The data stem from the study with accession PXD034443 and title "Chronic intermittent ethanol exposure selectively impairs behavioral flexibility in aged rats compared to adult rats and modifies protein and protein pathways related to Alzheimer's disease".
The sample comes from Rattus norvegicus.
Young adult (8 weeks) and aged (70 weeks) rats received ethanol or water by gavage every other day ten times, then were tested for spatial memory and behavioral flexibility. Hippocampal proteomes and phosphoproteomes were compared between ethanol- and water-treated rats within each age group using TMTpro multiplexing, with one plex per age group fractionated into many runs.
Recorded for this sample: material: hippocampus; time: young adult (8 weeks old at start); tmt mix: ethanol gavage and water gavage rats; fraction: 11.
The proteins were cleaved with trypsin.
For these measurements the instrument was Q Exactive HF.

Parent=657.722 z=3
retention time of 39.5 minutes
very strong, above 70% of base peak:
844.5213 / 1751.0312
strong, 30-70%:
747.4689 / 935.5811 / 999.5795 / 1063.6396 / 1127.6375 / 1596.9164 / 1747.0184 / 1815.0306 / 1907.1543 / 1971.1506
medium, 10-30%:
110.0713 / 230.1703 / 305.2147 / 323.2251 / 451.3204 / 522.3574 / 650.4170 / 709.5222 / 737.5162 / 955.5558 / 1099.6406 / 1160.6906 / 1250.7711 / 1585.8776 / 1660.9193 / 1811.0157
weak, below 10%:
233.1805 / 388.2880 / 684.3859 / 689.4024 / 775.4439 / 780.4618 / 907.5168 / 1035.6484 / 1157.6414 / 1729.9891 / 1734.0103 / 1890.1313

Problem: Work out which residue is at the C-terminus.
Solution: Lysine, K.

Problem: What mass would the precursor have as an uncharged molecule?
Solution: Evaluating 3 × (m/z − 1.00728) gives 1970.144 Da.

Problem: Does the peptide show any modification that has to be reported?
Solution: Yes (a TMTpro tag on the N-terminus, a TMTpro tag on K1, oxidation on M2 and a TMTpro tag on K9).

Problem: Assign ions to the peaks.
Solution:
whole tag 305.2147
y1 451.3204
y2 522.3574
y3 650.4170
a1 709.5222
b1 737.5162
y4 747.4689
y5 844.5213
b3-CH4SO 935.5811
y6-NH3 955.5558
b3 999.5795
b4-CH4SO 1063.6396
a4 1099.6406
b4 1127.6375
b5-CH4SO 1160.6906
parent 1971.1506

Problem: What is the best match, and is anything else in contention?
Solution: (+304.21)-K(+304.21)M(+15.99)DQPPQAK(+304.21) - 0.99

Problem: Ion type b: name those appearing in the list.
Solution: b1, b3 and b4.